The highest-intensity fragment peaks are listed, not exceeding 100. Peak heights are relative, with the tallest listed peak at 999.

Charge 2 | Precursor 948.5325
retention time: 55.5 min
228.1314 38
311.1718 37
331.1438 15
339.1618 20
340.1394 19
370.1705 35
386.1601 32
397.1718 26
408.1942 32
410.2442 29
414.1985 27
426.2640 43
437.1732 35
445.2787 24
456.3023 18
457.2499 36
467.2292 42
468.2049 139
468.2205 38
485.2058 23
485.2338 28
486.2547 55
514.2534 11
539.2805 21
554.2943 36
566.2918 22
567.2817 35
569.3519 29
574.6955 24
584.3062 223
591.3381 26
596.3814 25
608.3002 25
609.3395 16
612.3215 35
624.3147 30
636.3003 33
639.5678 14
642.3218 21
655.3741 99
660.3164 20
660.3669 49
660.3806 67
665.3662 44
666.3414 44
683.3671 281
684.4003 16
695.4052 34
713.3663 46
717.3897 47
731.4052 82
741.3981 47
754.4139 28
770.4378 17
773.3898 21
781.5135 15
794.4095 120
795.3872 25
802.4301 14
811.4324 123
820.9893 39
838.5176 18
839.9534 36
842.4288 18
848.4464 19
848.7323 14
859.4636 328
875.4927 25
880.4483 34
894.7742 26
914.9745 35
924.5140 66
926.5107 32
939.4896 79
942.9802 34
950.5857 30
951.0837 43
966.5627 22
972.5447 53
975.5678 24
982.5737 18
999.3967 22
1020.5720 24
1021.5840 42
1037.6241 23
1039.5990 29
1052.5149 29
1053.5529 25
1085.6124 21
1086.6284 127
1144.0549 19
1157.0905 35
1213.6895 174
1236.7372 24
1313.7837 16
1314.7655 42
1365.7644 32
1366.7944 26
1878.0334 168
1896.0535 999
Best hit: QEVGAVVGALLGAAAGSNLAK
Match probability: 99%
Formula: C82H142N24O27; Calculated monoisotopic mass: 1895.0476 Da; Error: +1.5 ppm; Matched intensity: 57%; Bond coverage: 12 of 20; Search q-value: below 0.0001; Protein match: SH3 domain protein (CCNA_03169, A0A0H3CAX6); Protein positions: 53-73; Organism: Caulobacter vibrioides; Precursor neutral mass: 1895.050 Da; Order not fixed by the main ion series: Q1-V3, G8-A9, A15-S17, N18-K21
Peak assignments: 1896.0535 (precursor), 859.4636 (y10), 683.3671 (b7), 584.3062 (b6), 1213.6895 (y14), 468.2049 (b5-NH3), 811.4324 (b9), 794.4095 (b9-NH3), 655.3741 (a7), 731.4052 (y8), 924.5140 (b10), 972.5447 (y11), 660.3669 (y7), 665.3662 (b7-H2O), 666.3414 (b7-NH3), 467.2292 (b5-H2O), 567.2817 (b6-NH3), 485.2338 (b5), 414.1985 (b4), 397.1718 (b4-NH3), 875.4927 (y20-H2O++), 1020.5720 (b11-NH3), 445.2787 (y4), 566.2918 (b6-H2O), 339.1618 (b3-H2O), 842.4288 (y10-NH3), 770.4378 (y18++), 802.4301 (y9)

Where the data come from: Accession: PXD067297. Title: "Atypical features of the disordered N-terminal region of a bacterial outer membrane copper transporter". The sample under study is from Caulobacter vibrioides NA1000. Recorded for this sample: strain: NA1000; medium: PYE. Protease: trypsin. The peptides were measured on timsTOF Pro.